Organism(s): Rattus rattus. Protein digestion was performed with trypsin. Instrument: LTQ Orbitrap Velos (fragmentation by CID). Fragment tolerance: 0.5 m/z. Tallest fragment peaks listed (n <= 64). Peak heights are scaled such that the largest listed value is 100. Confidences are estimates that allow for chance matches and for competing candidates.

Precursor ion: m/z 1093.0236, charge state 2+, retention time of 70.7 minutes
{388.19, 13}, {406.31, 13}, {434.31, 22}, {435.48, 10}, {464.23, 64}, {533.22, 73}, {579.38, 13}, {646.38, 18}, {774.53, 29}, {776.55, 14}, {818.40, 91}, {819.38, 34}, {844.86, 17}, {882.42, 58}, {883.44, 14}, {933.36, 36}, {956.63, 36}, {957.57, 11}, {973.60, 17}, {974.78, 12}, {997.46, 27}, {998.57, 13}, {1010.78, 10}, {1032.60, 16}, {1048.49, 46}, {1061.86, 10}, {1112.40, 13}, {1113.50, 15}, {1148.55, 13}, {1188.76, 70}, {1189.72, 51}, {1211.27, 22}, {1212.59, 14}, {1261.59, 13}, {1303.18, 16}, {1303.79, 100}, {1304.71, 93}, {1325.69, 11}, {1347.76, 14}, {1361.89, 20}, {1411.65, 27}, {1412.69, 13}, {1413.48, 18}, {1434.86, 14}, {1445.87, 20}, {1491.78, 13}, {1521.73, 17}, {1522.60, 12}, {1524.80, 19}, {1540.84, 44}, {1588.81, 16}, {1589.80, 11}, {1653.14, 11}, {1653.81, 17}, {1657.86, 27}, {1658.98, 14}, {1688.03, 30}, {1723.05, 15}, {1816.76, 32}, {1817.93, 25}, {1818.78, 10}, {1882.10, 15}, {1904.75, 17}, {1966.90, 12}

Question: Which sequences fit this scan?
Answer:
1. (+304.21)-EVLQSLVDDGM(+15.99)VDC(+57.02)ER 0.99

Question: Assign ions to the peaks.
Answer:
y3: 464.23
y4: 579.38
y7: 882.42
y8: 997.46
y9: 1112.40
y12: 1411.65
b1: 434.31
b2: 533.22
b3: 646.38
b4: 774.53
b8: 1188.76
b9: 1303.79
y13-H2O: 1521.73
b6-H2O: 956.63
b12-H2O: 1588.81
a1: 406.31
y7 iso1: 883.44
y8 iso1: 998.57
b8 iso1: 1189.72
b9 iso1: 1304.71
y12 iso1: 1412.69
y13-H2O iso1: 1522.60
b12-H2O iso1: 1589.80